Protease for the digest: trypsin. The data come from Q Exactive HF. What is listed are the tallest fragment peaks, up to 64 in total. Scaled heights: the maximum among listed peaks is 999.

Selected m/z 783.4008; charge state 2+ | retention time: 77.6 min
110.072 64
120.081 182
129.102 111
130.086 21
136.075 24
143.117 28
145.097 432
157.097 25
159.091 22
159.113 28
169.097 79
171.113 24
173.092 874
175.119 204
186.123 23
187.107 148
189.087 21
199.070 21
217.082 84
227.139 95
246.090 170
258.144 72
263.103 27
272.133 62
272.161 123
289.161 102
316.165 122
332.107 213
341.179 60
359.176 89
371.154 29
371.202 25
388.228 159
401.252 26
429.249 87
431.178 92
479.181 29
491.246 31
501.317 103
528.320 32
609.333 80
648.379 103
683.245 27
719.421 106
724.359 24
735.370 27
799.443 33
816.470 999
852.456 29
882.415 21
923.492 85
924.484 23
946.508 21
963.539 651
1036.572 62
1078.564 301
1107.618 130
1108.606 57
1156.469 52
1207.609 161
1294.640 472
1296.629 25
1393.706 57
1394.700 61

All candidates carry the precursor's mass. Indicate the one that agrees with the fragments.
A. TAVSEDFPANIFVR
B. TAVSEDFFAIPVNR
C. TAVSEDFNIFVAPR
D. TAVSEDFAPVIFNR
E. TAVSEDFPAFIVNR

It's E: TAVSEDFPAFIVNR. Ion types: b and y; matched: 11 for A, 11 for B, 9 for C, 11 for D and 14 for E.

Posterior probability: 99%
Fragment annotation:
| m/z | ion |
|---|---|
| 120.081 | Imm-F |
| 143.117 | internal-AV-CO |
| 145.097 | a2 |
| 159.113 | internal-VS-CO |
| 169.097 | internal-PA |
| 171.113 | internal-AV |
| 173.092 | b2 |
| 175.119 | y1 |
| 187.107 | internal-VS |
| 189.087 | internal-SE-CO |
| 199.070 | internal-SE-H2O |
| 217.082 | internal-SE |
| 258.144 | internal-AVS |
| 263.103 | internal-DF |
| 272.133 | y2-NH3 |
| 272.161 | b3 |
| 289.161 | y2 |
| 316.165 | internal-FPA |
| 332.107 | internal-SED |
| 341.179 | b4-H2O |
| 371.202 | y3-NH3 |
| 388.228 | y3 |
| 429.249 | internal-PAFI |
| 431.178 | internal-VSED |
| 501.317 | y4 |
| 528.320 | internal-PAFIV |
| 648.379 | y5 |
| 719.421 | y6 |
| 724.359 | y13-NH3++ |
| 799.443 | y7-NH3 |
| 816.470 | y7 |
| 946.508 | y8-NH3 |
| 963.539 | y8 |
| 1078.564 | y9 |
| 1207.609 | y10 |
| 1294.640 | y11 |
| 1393.706 | y12 |
| 1394.700 | y12 isotope |